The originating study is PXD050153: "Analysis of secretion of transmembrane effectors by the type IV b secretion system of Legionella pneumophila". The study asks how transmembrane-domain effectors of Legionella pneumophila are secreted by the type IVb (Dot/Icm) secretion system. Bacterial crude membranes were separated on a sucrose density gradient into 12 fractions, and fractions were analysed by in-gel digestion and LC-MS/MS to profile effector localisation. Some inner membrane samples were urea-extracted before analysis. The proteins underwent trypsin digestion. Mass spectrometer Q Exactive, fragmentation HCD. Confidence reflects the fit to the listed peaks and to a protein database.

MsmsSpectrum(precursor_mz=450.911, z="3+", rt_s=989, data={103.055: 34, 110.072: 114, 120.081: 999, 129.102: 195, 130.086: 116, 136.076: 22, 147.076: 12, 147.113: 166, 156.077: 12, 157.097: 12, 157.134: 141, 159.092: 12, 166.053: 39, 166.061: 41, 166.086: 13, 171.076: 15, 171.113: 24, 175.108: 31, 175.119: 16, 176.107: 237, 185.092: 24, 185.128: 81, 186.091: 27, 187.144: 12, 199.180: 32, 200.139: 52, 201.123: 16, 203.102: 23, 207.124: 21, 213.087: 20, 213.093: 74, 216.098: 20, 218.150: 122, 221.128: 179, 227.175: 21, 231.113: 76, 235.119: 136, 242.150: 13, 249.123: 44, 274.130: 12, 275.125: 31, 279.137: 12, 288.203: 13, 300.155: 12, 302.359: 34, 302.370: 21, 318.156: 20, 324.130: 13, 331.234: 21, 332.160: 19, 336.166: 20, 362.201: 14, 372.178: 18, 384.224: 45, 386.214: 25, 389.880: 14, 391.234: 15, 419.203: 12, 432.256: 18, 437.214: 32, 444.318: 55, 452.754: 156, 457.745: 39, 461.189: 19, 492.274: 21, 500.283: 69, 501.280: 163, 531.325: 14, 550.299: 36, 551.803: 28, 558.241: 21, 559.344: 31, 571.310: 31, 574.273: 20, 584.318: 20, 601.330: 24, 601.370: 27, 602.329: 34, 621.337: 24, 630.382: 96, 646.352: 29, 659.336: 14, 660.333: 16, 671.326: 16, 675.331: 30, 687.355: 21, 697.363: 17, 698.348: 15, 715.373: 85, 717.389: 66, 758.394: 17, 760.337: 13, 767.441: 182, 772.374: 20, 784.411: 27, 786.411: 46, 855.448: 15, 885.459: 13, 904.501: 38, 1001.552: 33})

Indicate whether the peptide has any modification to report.
No modifications to list.

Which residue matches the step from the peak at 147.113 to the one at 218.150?
With a residue mass of 71.037, alanine (A) matches the gap of 71.037.

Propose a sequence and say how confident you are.
- FTTPHHADLLAK - 99%

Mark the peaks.
110.072 imm H, 120.081 imm F, 129.102 y1-18, 130.086 y1-17, 147.113 y1, 157.134 int(LA-28), 175.108 int(TT-28), 185.092 int(TT-18), 185.128 int(LA), 199.180 int(LL-28), 200.139 y2-18, 201.123 y2-17, 203.102 int(TT), 207.124 int(PH-28), 218.150 y2, 221.128 a2, 227.175 int(LL), 231.113 b2-18, 235.119 int(PH), 249.123 b2, 275.125 int(HH), 300.155 int(TTP), 318.156 int(TPH-18), 324.130 int(HAD), 331.234 y3, 332.160 b3-18, 336.166 int(TPH), 372.178 int(PHH), 384.224 y7^2, 437.214 int(TTPH), 444.318 y4, 452.754 y8^2, 461.189 int(HHAD), 492.274 y9-18^2, 501.280 y9^2, 551.803 y10^2, 558.241 int(PHHAD), 559.344 y5, 602.329 y11^2, 630.382 y6, 671.326 int(PHHADL), 767.441 y7, 904.501 y8, 1001.552 y9

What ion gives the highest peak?
It is imm F at m/z 120.081: the immonium ion of phenylalanine.

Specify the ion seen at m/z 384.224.
That's y7^2 at m/z 384.224, in other words the last 7 residues (HADLLAK), charge 2+.

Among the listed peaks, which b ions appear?
b2.

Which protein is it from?
SCO family protein (C3928_02740, A0A2S6F5Q9), residues 195 to 206; it is shared, with other genes numbering 6.